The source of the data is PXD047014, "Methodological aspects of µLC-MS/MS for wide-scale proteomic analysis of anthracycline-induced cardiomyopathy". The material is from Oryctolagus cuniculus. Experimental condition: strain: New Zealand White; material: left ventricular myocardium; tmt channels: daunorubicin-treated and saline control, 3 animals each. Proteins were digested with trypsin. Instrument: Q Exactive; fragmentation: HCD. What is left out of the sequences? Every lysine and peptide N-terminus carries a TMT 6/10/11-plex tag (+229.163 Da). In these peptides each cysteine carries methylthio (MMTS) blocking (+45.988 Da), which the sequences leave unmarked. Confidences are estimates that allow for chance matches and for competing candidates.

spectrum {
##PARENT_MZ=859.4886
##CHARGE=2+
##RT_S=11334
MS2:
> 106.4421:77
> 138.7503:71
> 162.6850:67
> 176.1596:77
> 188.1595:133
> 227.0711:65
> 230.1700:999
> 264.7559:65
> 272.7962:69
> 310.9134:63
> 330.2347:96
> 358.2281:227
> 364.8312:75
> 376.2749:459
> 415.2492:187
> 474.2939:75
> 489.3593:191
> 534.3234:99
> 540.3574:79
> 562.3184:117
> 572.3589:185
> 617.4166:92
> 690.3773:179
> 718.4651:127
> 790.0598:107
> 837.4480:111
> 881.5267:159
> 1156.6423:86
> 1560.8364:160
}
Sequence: QGFQFYTQLK (confident, 99%)
Formula: C76[13C]8H126N16[15N]2O20
Mass error: +1.3 ppm
Share of listed intensity explained: 68%
Bonds covered: 9 of 9
Precursor neutral mass: 1716.963 Da
Order not shown by the fragments: none
Marked peaks: {"y1": 376.2749, "y2": 489.3593, "y3": 617.4166, "y4": 718.4651, "y5": 881.5267, "b1": 358.2281, "b2": 415.2492, "b3": 562.3184, "b4": 690.3773, "b5": 837.4480, "a1": 330.2347, "a3": 534.3234, "cleaved tag": 230.1700}